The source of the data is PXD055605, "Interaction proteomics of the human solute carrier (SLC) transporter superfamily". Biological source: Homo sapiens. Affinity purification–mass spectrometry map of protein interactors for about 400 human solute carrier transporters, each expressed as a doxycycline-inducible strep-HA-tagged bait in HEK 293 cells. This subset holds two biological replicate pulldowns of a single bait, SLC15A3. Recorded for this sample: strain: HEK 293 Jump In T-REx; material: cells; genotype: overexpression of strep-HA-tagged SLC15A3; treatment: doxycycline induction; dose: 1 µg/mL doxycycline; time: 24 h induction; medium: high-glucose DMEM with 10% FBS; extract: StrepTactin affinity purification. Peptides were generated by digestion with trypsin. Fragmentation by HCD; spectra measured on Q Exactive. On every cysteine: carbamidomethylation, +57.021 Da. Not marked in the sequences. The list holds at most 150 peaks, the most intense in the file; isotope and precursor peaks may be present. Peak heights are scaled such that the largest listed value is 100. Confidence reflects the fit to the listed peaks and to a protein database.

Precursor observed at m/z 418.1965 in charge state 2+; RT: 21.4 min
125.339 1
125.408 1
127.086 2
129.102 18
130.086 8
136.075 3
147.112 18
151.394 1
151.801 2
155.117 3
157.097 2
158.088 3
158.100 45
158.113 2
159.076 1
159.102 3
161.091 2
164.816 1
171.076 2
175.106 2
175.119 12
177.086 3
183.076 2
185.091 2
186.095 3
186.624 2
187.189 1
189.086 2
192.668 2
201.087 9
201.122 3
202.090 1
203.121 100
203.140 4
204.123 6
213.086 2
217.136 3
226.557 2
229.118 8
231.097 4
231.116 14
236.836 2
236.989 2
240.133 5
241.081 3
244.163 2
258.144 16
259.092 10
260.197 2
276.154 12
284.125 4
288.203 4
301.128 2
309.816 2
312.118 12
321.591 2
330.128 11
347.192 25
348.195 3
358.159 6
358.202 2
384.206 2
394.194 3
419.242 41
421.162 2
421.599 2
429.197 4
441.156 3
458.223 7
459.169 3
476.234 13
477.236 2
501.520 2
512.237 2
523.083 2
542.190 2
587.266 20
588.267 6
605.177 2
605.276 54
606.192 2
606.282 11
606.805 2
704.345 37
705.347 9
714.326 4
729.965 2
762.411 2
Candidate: MVEEEAK
Assignment confidence: 0.90
Next best: MVEEAEK [0.10]
PTMs: none; Elemental formula: C34H58N8O14S; Theoretical neutral mass: 834.3793 Da; Mass error: -1.0 ppm; Taxon: Homo sapiens; Measured neutral mass: 834.378 Da; Cleavage: one end was not made by the enzyme
Peak labels under the best match: 129.102 = y1-H2O, 130.086 = y1-NH3, 147.112 = y1, 183.076 = internal EA-H2O, 201.087 = internal EA, 201.122 = y2-NH3, 202.090 = internal EA M+1, 203.121 = a2, 204.123 = a2 M+1, 229.118 = internal VE, 231.097 = internal EE-CO, 231.116 = b2, 241.081 = internal EE-H2O, 259.092 = internal EE, 312.118 = internal EEA-H2O, 330.128 = internal EEA, 347.192 = y3, 348.195 = y3 M+1, 358.159 = internal VEE, 458.223 = y4-H2O, 459.169 = internal EEEA, 476.234 = y4, 477.236 = y4 M+1, 587.266 = y5-H2O, 588.267 = y5-H2O M+1, 605.276 = y5, 606.282 = y5 M+1, 704.345 = y6, 705.347 = y6 M+1